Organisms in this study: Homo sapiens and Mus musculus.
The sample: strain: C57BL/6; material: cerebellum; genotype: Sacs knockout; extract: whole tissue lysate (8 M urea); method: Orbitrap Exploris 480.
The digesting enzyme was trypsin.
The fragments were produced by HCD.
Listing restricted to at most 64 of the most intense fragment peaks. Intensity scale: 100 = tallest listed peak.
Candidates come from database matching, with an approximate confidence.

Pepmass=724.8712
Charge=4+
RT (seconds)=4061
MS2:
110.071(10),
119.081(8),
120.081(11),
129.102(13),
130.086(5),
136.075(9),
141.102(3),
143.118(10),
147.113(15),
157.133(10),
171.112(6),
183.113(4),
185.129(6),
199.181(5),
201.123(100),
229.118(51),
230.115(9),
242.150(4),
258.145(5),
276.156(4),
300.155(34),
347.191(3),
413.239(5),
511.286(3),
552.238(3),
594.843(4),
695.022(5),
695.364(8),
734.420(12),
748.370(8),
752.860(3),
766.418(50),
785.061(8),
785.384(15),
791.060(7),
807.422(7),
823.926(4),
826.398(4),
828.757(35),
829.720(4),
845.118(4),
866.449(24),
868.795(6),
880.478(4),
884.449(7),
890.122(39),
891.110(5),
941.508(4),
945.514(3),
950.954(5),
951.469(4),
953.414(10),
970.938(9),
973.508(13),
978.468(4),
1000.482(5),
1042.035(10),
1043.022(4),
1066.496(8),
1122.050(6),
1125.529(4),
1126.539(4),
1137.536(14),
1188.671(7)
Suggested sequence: DLAILQC(+57.02)HGELDPM(+15.99)VPVRFGALTAEK (confident, 99%)
PTMs: carbamidomethylation on C7 and oxidation on M14
Formula: C127H206N34O39S2
Monoisotopic mass: 2895.4623 Da
Explained intensity: 74%
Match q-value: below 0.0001
Observed mass: 2895.456 Da
Stretches of unproven order: D1-L2, G9-E10, P13-V15, P16-T23
Explained peaks: 110.071 (imm. H); 120.081 (imm. F); 129.102 (y1-H2O); 130.086 (y1-NH3); 147.113 (y1); 157.133 (int. LA-CO); 185.129 (int. LA); 201.123 (a2); 229.118 (b2); 242.150 (int. LQ); 258.145 (y2-H2O); 276.156 (y2); 300.155 (b3); 347.191 (y3); 413.239 (b4); 511.286 (y14³⁺); 594.843 (y11²⁺); 695.022 (y19³⁺); 734.420 (y14-CH4SO²⁺); 748.370 (y20³⁺); 766.418 (y14²⁺); 791.060 (y21³⁺); 823.926 (y15²⁺); 828.757 (y22³⁺); 866.449 (y23³⁺); 880.478 (y16²⁺); 890.122 (y24³⁺); 941.508 (y18-CH4SO²⁺); 951.469 (b8); 973.508 (y18²⁺); 1042.035 (y19²⁺); 1122.050 (y20²⁺); 1137.536 (b10); 1188.671 (y11)